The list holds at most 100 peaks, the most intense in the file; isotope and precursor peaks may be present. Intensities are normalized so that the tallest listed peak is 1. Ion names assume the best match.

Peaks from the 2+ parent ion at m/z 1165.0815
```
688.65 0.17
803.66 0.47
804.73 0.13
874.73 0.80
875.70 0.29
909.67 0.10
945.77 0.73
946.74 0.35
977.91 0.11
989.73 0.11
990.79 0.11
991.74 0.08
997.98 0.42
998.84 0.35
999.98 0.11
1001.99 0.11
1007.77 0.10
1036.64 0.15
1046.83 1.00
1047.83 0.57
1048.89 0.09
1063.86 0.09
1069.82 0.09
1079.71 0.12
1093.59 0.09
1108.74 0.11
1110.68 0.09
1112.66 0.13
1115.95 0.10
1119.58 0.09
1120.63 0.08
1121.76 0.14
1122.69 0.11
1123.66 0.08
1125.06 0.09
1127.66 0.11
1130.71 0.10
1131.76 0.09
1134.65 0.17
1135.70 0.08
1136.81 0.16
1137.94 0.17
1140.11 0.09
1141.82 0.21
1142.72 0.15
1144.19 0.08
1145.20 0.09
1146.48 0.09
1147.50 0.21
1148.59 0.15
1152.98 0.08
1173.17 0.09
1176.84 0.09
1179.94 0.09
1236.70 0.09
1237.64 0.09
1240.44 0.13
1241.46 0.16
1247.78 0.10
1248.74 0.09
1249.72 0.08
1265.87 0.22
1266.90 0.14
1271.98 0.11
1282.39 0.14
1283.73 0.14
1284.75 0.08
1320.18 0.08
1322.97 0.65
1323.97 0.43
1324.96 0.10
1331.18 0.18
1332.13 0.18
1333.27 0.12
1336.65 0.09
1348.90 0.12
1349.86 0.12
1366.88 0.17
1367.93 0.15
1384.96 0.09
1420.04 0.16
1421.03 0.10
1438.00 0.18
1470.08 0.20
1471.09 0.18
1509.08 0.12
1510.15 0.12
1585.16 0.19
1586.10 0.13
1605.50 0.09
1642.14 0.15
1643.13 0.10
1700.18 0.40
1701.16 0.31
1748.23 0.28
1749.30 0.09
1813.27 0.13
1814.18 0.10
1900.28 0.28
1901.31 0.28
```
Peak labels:
688.65 y6
803.66 y7 +D
874.73 y8 +A
945.77 y9 +A
1046.83 y10 +T
1322.97 y12 +YL
1470.08 y13 +F
1585.16 y14 +D
1700.18 y15 +D
1813.27 y16 +I
1900.28 y17 +S
1007.77 b10
1384.96 b13 +YLT
989.73 b10-18
1265.87 b12-18
1366.88 b13-18
1438.00 b14-18
1509.08 b15-18
804.73 y7 M+1
875.70 y8 M+1
946.74 y9 M+1
1047.83 y10 M+1
1266.90 b12-18 M+1
1323.97 y12 M+1
1367.93 b13-18 M+1
1471.09 y13 M+1
1510.15 b15-18 M+1
1586.10 y14 M+1
1701.16 y15 M+1
1814.18 y16 M+1
1901.31 y17 M+1
Sequences that fit:
- TAASVSIDDFYLTAADQQTLAK (near certain, 99%)
Chemical formula: C102H161N25O37
Theoretical neutral mass: 2328.1485 Da
Protein: Phosphoribulokinase/uridine kinase domain-containing protein (SELMODRAFT_120297, D8SMB5)
Order taken from the database: T1-V5, Y11-L12, Q17-K22

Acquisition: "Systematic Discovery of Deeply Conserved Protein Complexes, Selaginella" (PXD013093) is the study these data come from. Organism: Selaginella moellendorffii. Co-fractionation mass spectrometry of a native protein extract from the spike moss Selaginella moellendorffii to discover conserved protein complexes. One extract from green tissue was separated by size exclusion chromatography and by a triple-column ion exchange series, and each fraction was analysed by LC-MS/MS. Sample details: run type: fraction series; material: green tissue; extract: native protein extract, size exclusion chromatography; fraction: SEC fraction 26. Proteins were cut into peptides with trypsin. The experiment used Orbitrap Fusion Lumos as its mass spectrometer. Fragment tolerance: 0.5 m/z.